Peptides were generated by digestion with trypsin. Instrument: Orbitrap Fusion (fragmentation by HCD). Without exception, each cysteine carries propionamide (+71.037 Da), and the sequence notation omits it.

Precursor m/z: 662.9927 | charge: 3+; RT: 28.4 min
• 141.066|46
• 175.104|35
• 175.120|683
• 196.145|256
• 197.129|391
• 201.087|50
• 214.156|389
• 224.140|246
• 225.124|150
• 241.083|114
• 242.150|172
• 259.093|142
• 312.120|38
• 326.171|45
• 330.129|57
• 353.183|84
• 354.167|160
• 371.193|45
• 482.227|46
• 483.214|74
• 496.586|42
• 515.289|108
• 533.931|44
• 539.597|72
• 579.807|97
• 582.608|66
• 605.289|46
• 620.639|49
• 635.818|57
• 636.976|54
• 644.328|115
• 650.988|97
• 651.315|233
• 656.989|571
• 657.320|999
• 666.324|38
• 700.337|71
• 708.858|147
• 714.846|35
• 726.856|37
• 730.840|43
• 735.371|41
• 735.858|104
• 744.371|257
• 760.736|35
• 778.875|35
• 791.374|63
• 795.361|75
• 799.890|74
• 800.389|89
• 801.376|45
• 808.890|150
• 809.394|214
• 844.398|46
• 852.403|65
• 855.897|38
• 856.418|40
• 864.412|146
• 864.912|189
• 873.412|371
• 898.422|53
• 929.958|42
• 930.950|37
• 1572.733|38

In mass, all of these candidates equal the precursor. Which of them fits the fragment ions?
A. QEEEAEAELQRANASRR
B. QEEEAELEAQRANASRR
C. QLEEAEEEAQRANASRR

It is C, QLEEAEEEAQRANASRR. How many b and y ions match? 2 for A, 4 for B and 11 for C.

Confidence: almost certain
Fragment ions:
| m/z | ion |
|---|---|
| 175.120 | y1 |
| 201.087 | internal-EA |
| 214.156 | a2 |
| 224.140 | b2-H2O |
| 225.124 | b2-NH3 |
| 241.083 | internal-EE-H2O |
| 242.150 | b2 |
| 259.093 | internal-EE |
| 312.120 | internal-EEA-H2O |
| 330.129 | internal-EEA |
| 353.183 | b3-H2O |
| 354.167 | b3-NH3 |
| 371.193 | b3 |
| 482.227 | b4-H2O |
| 483.214 | b4-NH3 |
| 515.289 | y9^2 |
| 539.597 | y14^3 |
| 579.807 | y10^2 |
| 582.608 | y15^3 |
| 635.818 | y11-NH3^2 |
| 644.328 | y11^2 |
| 656.989 | prec-H2O^3 |
| 657.320 | prec-NH3^3 |
| 700.337 | y12-NH3^2 |
| 708.858 | y12^2 |
| 735.371 | y13-H2O^2 |
| 735.858 | y13-NH3^2 |
| 744.371 | y13^2 |
| 799.890 | y14-H2O^2 |
| 800.389 | y14-NH3^2 |
| 808.890 | y14^2 |
| 809.394 | y14^2 M+1 |
| 864.412 | y15-H2O^2 |
| 864.912 | y15-NH3^2 |
| 873.412 | y15^2 |
| 898.422 | b16-NH3^2 |
| 929.958 | y16^2 |